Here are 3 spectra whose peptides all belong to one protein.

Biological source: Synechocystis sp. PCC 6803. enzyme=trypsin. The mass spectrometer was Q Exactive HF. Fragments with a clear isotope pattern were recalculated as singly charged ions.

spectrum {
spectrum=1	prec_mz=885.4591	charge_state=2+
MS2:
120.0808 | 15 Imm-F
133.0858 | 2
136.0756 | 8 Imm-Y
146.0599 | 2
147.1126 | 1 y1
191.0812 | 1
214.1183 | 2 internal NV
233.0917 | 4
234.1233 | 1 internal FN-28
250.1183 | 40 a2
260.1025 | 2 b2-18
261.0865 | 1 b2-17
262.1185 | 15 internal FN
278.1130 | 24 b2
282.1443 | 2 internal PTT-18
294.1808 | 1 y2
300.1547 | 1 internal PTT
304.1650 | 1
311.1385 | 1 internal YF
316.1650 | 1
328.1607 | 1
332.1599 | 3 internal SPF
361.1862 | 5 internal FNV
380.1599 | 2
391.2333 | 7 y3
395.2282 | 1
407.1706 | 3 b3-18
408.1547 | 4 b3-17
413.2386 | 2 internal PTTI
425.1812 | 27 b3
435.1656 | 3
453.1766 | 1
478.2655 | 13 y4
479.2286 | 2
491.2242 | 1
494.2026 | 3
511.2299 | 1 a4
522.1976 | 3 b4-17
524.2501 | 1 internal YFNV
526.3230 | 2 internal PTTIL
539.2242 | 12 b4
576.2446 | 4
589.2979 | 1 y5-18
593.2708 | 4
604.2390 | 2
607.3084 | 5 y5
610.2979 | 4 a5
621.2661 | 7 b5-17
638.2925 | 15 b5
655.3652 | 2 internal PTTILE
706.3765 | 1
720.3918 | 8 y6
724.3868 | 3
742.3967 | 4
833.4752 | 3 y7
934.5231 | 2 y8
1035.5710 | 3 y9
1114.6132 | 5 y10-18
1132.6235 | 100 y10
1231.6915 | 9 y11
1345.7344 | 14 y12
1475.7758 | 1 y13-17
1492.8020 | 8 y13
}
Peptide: NYFNVPTTILESPFK
Match probability: 0.99

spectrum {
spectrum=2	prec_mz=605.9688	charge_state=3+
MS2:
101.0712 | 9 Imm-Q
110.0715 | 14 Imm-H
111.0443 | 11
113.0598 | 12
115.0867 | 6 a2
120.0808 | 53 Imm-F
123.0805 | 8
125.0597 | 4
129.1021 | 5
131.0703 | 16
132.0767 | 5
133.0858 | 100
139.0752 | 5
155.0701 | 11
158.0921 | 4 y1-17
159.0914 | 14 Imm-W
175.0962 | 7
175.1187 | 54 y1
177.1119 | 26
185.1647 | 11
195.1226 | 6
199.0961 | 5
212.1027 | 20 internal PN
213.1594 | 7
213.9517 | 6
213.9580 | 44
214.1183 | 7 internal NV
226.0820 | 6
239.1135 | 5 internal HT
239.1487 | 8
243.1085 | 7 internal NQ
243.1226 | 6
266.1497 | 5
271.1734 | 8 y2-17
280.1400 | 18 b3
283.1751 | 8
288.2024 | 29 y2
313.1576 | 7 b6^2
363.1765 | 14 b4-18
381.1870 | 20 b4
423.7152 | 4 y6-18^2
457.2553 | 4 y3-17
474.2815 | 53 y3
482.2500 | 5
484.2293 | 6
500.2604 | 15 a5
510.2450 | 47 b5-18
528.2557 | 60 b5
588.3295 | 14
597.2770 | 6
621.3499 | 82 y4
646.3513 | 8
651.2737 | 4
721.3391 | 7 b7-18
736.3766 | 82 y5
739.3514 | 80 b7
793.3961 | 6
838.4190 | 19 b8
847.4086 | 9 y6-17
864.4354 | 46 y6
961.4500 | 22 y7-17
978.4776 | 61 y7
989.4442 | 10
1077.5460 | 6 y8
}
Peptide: AAHTFPNVNQDFWIR
Match probability: 0.99

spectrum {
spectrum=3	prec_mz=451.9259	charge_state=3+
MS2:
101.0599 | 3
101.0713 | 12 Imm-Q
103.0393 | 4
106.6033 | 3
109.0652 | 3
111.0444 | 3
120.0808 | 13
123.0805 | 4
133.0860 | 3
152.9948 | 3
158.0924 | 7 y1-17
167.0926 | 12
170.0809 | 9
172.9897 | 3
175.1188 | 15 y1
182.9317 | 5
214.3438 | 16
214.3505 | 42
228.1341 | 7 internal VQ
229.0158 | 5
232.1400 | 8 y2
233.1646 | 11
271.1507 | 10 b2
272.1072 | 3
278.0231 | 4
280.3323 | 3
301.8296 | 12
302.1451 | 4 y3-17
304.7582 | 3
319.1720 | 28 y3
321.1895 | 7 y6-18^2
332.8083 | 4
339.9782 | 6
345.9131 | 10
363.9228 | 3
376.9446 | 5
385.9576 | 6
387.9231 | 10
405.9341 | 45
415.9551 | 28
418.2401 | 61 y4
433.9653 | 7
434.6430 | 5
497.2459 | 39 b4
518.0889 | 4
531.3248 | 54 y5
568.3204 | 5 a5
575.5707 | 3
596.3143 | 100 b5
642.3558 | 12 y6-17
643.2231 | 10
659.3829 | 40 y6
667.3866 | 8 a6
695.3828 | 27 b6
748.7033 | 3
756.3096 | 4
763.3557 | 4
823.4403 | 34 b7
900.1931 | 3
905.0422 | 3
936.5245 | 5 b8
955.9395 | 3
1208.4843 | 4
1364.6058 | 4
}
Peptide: NRPEVVQIVSGR
Match probability: 0.99

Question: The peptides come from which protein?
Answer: Bicarbonate-binding protein CmpA (cmpA, Q55460).

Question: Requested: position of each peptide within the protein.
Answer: AAHTFPNVNQDFWIR (189-203), NRPEVVQIVSGR (306-317), NYFNVPTTILESPFK (318-332).

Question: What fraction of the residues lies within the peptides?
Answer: 9% (42 of 452 residues).